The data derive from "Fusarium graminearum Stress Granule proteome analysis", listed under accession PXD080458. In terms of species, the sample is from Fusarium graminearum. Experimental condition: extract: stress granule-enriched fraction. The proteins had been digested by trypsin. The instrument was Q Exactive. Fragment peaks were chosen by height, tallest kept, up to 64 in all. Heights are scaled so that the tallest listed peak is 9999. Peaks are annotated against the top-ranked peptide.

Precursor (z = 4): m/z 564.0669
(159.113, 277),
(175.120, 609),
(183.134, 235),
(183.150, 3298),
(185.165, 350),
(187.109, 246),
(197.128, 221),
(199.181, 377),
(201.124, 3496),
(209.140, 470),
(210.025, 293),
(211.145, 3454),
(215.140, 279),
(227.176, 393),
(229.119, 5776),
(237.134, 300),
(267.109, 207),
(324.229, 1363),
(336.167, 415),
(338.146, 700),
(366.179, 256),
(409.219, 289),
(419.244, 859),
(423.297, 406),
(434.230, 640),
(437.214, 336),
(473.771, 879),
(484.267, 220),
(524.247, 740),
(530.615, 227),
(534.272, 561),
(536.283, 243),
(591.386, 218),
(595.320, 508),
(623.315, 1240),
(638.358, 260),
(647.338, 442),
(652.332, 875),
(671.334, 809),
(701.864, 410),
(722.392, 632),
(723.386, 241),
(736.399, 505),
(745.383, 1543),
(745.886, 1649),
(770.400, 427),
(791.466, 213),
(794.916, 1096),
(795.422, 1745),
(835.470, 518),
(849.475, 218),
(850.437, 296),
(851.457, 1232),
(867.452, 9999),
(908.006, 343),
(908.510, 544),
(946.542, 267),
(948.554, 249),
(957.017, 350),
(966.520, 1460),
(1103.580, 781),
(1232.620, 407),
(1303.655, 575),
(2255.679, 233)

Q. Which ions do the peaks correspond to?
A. y1 +R (175.12), y3 +ML (419.24), y4 +D (534.27), y5 +H (671.33), y5(2+) (336.17), y6 +V (770.40), y7 +P (867.45), y7(2+) (434.23), y8 +V (966.52), y9 +H (1103.58), y10 +E (1232.62), y11 +A (1303.66), y11(2+) (652.33), y12(2+) +V (701.86), y13(2+) +S (745.38), y14(2+) +V (794.92), y15(2+) +I (851.46), y16(2+) +L (908.01), b2 +VE (229.12), a2 (201.12), internal-VS-28 (159.11), internal-IP-28 (183.15), internal-VS (187.11), internal-VP (197.13), internal-LI-28 (199.18), internal-HV-28 (209.14), internal-IP (211.15), internal-LI (227.18), internal-HV (237.13), internal-EH (267.11), internal-IPL (324.23), internal-AEH (338.15), internal-EHV (366.18), internal-PLIV (423.30), internal-VAEH (437.21), y13(2+) iso1 (745.89), y14(2+) iso1 (795.42), y16(2+) iso1 (908.51)

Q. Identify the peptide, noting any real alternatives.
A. VEIPLIVSVAEHVPVHDMLR
Est. probability: 0.99

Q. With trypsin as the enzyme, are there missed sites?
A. The peptide contains none.